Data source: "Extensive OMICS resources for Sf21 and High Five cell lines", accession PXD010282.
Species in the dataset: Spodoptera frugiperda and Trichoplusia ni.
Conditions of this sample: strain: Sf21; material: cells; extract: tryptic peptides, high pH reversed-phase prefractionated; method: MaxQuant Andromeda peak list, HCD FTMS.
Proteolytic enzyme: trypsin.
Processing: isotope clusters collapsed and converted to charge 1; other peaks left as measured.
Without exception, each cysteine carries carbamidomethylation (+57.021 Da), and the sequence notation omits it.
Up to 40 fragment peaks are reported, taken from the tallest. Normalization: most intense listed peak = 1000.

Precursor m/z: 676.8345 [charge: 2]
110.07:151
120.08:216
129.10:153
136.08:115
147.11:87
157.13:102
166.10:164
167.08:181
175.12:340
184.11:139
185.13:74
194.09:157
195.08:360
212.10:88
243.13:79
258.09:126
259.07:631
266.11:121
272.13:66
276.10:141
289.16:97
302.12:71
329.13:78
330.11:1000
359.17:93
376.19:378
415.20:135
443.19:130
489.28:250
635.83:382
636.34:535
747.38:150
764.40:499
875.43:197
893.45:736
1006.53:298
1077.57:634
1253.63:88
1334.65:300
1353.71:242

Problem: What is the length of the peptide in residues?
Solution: It has 11 residues.

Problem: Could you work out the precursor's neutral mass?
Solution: Taking the proton mass 1.00728 off the m/z and then multiplying by 2 gives 1351.654 Da.

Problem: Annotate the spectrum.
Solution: 175.12 (y1 +R), 289.16 (y2 +N), 376.19 (y3 +S), 489.28 (y4 +L), 636.34 (y5 +F), 764.40 (y6 +Q), 893.45 (y7 +E), 1006.53 (y8 +L), 1077.57 (y9 +A), 276.10 (b2 +QM[+15.9949]), 272.13 (y2-NH3), 359.17 (y3-NH3), 747.38 (y6-NH3), 875.43 (y7-H2O), 212.10 (b2-CH4SO), 258.09 (b2-H2O), 259.07 (b2-NH3), 329.13 (b3-H2O), 330.11 (b3-NH3), 443.19 (b4-NH3), 157.13 (int AL-CO), 185.13 (int AL), 243.13 (int LE), 120.08 (F immonium)

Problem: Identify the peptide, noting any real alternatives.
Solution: QM[+15.9949]ALEQFLSNR
Estimated confidence: almost certain, 99%